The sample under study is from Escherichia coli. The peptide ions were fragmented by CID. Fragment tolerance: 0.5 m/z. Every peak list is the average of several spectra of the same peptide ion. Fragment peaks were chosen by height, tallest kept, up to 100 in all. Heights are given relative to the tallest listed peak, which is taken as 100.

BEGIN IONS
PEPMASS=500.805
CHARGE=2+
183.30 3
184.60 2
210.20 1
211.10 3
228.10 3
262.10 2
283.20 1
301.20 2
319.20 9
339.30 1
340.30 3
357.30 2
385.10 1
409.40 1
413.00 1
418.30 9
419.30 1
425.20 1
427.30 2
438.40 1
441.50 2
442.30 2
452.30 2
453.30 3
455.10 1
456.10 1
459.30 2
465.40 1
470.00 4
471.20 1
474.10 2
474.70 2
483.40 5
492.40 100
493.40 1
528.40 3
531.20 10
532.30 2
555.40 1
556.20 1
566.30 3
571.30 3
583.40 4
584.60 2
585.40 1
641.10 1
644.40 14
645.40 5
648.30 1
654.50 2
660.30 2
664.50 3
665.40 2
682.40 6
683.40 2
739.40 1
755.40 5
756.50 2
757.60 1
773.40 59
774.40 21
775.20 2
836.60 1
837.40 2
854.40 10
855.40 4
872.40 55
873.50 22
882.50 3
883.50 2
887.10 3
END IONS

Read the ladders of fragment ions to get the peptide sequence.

The precursor sits at m/z 500.805 with charge 2+, so the neutral mass is 999.595 Da.

Starting from water plus a proton (19.018), the y series reads from the C-terminus:
y? 319.20: +300.18 = a mass that would fit H + Y, or N + W
y? 418.30: +99.10 = V
y? 531.20: +112.90 = L/I
y? 644.40: +113.20 = L/I
y? 773.40: +129.00 = E
y? 872.40: +99.00 = V
From: last y ion; to: whole peptide (MH+); difference: 128.20 = K/Q

Take a proton (1.007) as the start and read the b series from the N-terminus:
b2 228.10: +227.09 = a mass that would fit A + R, or K/Q + V, or L/I + N
b3 357.30: +129.20 = E
b5 583.40: +226.10 = a mass that would fit E + P, or L/I + L/I
b6 682.40: +99.00 = V
b8 854.40: +172.00 = a mass that would fit A + T, or D + G
Delta (MH+ - H2O - last b): 128.19 = K/Q

Reading, N- to C-terminus: (K/Q)VELLV<gap 172.00>(K/Q) (unresolved stretches are given as masses). I and L are not distinguished.

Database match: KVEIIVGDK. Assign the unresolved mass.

Gap 172.00 -> GD (172.048)
Total: 999.596 Da calculated, 999.595 Da from the precursor.

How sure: almost certain
Peak identities:
m/z 319.20: y3
m/z 418.30: y4
m/z 531.20: y5
m/z 644.40: y6
m/z 773.40: y7
m/z 872.40: y8
m/z 228.10: b2
m/z 357.30: b3
m/z 583.40: b5
m/z 682.40: b6
m/z 854.40: b8
m/z 755.40: y7-H2O
m/z 211.10: b2-NH3
m/z 340.30: b3-NH3
m/z 453.30: b4-NH3
m/z 566.30: b5-NH3
m/z 664.50: b6-H2O
m/z 837.40: b8-NH3
m/z 419.30: y4+i
m/z 532.30: y5+i
m/z 584.60: b5+i
m/z 645.40: y6+i
m/z 683.40: b6+i
m/z 756.50: y7-H2O+i
m/z 774.40: y7+i
m/z 873.50: y8+i